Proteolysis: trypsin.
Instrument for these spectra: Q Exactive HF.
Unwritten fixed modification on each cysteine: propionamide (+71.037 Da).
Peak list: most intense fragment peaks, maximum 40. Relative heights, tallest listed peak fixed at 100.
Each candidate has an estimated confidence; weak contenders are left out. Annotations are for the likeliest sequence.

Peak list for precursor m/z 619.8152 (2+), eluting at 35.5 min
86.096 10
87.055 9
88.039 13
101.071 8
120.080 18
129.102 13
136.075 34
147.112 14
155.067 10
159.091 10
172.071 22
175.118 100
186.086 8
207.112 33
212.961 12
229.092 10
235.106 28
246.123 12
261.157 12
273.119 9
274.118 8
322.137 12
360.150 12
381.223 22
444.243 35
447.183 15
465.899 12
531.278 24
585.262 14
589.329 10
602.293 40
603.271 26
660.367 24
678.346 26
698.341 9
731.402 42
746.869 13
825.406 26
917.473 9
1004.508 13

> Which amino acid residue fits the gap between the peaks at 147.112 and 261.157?
The separation is 114.045, consistent with asparagine (N) at residue mass 114.043.

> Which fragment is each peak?
147.11 -> y1; 261.16 -> y2; 589.33 -> y5; 660.37 -> y6; 731.40 -> y7; 917.47 -> y8; 1004.51 -> y9; 235.11 -> b2; 322.14 -> b3; 129.10 -> y1-H2O; 207.11 -> a2; 86.10 -> imm. L/I; 87.06 -> imm. N; 101.07 -> imm. Q; 136.08 -> imm. Y; 159.09 -> imm. W

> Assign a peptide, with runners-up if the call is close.
YASWAASQINK (0.90)

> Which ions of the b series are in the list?
b2 and b3.

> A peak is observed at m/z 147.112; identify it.
Peak m/z 147.112 -> y1: the last residue (K), charge 1+.

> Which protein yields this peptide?
ER membrane protein complex subunit 2 (EMC2, Q5E993), residues 256 to 266.